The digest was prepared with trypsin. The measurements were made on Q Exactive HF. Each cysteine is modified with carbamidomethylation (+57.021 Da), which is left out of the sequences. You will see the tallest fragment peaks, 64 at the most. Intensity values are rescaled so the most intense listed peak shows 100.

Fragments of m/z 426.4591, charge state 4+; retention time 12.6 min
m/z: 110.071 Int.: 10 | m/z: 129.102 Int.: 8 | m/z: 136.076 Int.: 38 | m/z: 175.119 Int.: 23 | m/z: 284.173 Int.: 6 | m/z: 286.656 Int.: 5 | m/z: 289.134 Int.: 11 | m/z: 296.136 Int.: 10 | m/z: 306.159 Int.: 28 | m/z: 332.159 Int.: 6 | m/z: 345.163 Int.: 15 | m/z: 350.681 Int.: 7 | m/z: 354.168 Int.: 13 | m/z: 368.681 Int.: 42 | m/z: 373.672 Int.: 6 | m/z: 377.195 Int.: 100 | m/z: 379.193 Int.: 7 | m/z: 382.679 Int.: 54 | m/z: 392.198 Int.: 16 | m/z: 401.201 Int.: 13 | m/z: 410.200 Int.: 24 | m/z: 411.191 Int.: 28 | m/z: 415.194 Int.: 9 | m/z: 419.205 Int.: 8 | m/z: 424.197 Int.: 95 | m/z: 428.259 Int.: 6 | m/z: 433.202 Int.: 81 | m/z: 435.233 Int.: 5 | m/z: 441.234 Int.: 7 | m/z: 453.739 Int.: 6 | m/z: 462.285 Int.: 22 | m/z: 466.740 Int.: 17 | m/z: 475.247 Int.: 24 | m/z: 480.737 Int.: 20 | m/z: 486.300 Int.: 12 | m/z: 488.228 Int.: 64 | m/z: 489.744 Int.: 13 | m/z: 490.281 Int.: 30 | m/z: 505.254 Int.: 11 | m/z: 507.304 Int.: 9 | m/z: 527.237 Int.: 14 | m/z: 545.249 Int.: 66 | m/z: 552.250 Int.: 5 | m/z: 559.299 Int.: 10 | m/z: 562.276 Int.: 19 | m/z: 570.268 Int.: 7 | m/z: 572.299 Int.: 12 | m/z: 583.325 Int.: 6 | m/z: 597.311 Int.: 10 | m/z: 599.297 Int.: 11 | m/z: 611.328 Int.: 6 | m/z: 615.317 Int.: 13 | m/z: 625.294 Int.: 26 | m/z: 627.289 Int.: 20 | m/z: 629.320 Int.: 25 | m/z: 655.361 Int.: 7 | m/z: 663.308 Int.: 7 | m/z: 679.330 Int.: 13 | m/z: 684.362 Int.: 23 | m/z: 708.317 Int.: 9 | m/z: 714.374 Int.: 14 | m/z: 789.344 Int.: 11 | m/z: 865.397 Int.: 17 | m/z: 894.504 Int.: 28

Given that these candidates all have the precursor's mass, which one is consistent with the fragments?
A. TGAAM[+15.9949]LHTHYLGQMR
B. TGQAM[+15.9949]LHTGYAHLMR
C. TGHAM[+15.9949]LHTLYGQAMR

The peptide is TGHAM[+15.9949]LHTLYGQAMR (C).

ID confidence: 99%
Peak annotations: 110.071 (Imm-H), 136.076 (Imm-Y), 175.119 (y1), 289.134 (b8+++), 296.136 (b3), 306.159 (y2), 373.672 (b7-H2O++), 377.195 (y3), 382.679 (b7++), 424.197 (b8-H2O++), 433.202 (b8++), 480.737 (b9-H2O++), 488.228 (y4-NH3), 489.744 (b9++), 505.254 (y4), 545.249 (y5-NH3), 562.276 (y5), 599.297 (a6), 627.289 (b6), 708.317 (y6-NH3), 865.397 (b8)